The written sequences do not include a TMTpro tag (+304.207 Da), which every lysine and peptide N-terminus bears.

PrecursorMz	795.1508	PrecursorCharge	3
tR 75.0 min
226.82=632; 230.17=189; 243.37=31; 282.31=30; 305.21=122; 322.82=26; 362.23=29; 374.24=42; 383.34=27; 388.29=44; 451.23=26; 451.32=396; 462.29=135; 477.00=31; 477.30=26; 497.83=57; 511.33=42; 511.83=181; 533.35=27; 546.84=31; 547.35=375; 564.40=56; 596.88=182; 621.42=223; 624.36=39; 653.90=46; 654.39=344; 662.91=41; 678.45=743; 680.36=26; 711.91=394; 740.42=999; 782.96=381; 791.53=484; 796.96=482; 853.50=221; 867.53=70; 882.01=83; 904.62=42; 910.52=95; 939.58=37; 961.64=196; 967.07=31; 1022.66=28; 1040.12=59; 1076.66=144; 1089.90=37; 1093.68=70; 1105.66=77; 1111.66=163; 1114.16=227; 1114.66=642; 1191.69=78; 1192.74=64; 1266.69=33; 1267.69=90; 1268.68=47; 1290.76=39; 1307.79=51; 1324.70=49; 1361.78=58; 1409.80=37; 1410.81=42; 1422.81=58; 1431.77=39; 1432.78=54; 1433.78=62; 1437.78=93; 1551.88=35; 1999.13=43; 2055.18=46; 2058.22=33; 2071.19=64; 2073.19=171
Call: GKEVAVDDGILGGLK (99%)
PTMs: only the fixed ones
Monoisotopic mass: 2382.4304 Da
Precursor mass error: +0.1 ppm
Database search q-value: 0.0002
Peak identities:
305.21,intact tag
362.23,b1
451.32,y1
462.29,b3^2
511.83,b4^2
547.35,b5^2
564.40,y2
596.88,b6^2
621.42,y3
654.39,b7^2
678.45,y4
711.91,b8^2
740.42,b9^2
791.53,y5
796.96,b10^2
853.50,b11^2
882.01,b12^2
904.62,y6
910.52,b13^2
961.64,y7
967.07,b14^2
1022.66,b4
1076.66,y8
1093.68,b5
1191.69,y9
1290.76,y10
1307.79,b7
1361.78,y11
1422.81,b8

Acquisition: The enzyme used for digestion was trypsin. Acquisition was done on Orbitrap Fusion Lumos.